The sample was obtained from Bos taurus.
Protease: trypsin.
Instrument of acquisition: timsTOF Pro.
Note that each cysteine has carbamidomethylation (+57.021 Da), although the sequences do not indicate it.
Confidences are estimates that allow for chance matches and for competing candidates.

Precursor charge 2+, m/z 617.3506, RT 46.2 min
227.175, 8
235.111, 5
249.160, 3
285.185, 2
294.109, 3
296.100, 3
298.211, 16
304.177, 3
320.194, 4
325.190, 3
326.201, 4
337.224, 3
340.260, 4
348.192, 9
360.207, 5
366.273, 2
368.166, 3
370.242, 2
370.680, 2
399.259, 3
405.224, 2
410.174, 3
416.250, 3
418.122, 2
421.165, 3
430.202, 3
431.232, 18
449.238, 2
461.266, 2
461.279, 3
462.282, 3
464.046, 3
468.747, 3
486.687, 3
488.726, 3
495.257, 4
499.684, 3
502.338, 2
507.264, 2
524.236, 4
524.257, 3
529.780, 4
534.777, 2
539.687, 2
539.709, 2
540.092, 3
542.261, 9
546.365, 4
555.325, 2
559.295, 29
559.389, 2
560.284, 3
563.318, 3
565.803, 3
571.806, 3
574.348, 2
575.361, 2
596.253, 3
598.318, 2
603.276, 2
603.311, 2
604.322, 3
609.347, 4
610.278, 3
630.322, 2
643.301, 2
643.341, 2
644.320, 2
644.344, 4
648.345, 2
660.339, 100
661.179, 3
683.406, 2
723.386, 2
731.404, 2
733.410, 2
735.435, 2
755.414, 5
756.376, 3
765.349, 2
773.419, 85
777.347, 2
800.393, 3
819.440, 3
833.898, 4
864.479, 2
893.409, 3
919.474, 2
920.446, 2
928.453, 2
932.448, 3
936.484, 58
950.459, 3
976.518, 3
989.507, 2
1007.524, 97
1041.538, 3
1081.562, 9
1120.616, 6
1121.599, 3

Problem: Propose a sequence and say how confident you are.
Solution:
1) LLAYLTQAQGR, 99%

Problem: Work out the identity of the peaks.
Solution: 227.18 (b2) | 298.21 (b3) | 348.19 (internal-LAY) | 431.23 (y4) | 449.24 (internal-AYLT) | 461.28 (b4) | 468.75 (y8^2) | 495.26 (y9-H2O^2) | 542.26 (y5-NH3) | 559.30 (y5) | 660.34 (y6) | 755.41 (y7-H2O) | 773.42 (y7) | 936.48 (y8) | 989.51 (y9-H2O) | 1007.52 (y9) | 1120.62 (y10)

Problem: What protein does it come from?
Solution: Cyclin-G1 (CCNI2, E1BC90), residues 127 to 137.